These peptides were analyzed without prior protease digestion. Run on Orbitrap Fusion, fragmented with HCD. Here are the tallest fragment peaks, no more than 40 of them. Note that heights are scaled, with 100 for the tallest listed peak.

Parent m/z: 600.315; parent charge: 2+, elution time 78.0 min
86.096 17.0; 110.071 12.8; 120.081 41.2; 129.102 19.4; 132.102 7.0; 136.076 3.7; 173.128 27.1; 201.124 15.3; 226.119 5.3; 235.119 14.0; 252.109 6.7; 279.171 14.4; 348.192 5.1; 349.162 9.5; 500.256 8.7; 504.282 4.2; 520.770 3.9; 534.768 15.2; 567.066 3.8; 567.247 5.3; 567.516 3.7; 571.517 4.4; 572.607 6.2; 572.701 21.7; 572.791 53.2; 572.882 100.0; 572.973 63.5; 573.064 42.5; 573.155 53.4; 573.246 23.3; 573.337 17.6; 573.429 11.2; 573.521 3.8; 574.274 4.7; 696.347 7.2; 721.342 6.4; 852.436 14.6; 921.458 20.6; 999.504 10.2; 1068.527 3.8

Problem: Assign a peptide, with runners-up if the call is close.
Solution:
#1 SLFPHNPQFI | 0.99

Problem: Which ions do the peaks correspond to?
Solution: immonium L/I (86.096) | immonium H (110.071) | immonium F (120.081) | y1+ (132.102) | a2+ (173.128) | b2+ (201.124) | y2+ (279.171) | b3+ (348.192) | internal PHN (349.162) | y8++ (500.256) | y4+ (504.282) | b9++ (534.768) | internal PHNPQ (574.274) | b6+ (696.347) | internal PHNPQF (721.342) | y7+ (852.436) | b8+ (921.458) | y8+ (999.504) | b9+ (1068.527)

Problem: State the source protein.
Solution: Ribosome production factor 1 (RPF1, Q9H9Y2), residues 265 to 274.

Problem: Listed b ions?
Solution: b2, b3, b6, b8 and b9.

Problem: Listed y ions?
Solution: y1, y2, y4, y7 and y8.

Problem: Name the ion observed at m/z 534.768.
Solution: The signal at m/z 534.768 is annotated b9++: the first 9 residues (SLFPHNPQF), charge 2+.